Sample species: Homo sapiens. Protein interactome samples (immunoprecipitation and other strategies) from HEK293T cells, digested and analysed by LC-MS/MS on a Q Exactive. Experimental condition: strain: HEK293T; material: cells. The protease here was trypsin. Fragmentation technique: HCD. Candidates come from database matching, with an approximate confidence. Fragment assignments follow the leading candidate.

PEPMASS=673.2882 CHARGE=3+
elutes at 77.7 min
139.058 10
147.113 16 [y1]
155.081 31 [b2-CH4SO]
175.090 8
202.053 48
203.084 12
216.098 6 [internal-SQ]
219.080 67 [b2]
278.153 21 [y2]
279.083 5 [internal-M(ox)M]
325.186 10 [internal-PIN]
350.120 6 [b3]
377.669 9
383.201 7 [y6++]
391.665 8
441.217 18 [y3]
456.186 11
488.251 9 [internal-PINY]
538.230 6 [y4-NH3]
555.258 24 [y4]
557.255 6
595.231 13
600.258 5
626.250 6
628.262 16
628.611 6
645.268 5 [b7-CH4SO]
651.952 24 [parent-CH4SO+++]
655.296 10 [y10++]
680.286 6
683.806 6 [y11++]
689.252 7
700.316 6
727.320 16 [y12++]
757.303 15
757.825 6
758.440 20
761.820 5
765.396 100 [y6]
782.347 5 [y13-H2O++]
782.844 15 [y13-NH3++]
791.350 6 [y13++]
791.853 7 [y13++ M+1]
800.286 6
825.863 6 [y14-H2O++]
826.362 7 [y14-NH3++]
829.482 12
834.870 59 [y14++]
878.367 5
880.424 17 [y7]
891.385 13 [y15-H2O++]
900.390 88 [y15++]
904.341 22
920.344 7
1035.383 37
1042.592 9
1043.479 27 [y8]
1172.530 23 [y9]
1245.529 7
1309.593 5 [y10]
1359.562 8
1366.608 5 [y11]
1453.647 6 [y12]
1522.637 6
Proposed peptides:
* AM(ox)MSQSGHEYDPINYMK, probability 0.99
Modifications: oxidation on M2
Elemental formula: C85H128N22O29S3
Precursor error: +2.4 ppm
Backbone bonds with an ion: 14 of 16
Protein match: E3 ubiquitin-protein ligase RBBP6 (RBBP6, Q7Z6E9)
Precursor neutral mass: 2016.843 Da